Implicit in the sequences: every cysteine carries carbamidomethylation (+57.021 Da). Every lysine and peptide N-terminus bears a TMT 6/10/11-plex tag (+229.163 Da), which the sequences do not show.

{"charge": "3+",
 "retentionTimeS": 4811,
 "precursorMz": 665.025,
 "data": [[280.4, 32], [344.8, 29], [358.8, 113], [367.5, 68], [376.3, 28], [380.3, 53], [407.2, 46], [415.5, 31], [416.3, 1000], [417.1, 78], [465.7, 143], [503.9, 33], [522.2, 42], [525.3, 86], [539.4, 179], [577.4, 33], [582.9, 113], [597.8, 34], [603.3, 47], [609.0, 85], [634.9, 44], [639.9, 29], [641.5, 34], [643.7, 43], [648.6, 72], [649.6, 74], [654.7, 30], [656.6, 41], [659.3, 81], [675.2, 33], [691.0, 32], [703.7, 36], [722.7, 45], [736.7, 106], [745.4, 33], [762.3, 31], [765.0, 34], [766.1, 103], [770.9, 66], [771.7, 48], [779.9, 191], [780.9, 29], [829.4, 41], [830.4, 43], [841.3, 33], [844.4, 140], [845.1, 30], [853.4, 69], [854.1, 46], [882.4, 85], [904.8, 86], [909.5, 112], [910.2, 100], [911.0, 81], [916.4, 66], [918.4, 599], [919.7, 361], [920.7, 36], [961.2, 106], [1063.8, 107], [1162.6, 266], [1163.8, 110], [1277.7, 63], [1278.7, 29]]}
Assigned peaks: 522.2 y4; 829.4 y6; 916.4 y7; 1162.6 y9; 1277.7 y10; 703.7 y11^2; 358.8 b2^2; 416.3 b3^2; 465.7 b4^2; 539.4 b5^2; 582.9 b6^2; 736.7 b8^2; 779.9 b9^2; 853.4 b10^2; 910.2 b11^2; 844.4 b10-H2O^2; 659.3 p-H2O^3; 1278.7 y10 isotope
Top candidate: KEDVFSCFSFLR (99%)
Formula: C86[13C]8H143N19[15N]2O24S | Calculated mass: 1992.0545 Da | Intensity explained: 45% | Cleavages seen: 10 of 11 | Protein match: Dihydroxyacetone phosphate acyltransferase (Gnpat, P98192) | Residues: 506-517 | Observed mass: 1992.053 Da

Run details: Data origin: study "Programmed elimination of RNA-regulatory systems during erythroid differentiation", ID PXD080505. The study covers Homo sapiens and Mus musculus. The protein sample was treated with trypsin for digestion. Precursor fragmentation: CID. Low-resolution MS/MS; allow 0.5 m/z on fragment masses.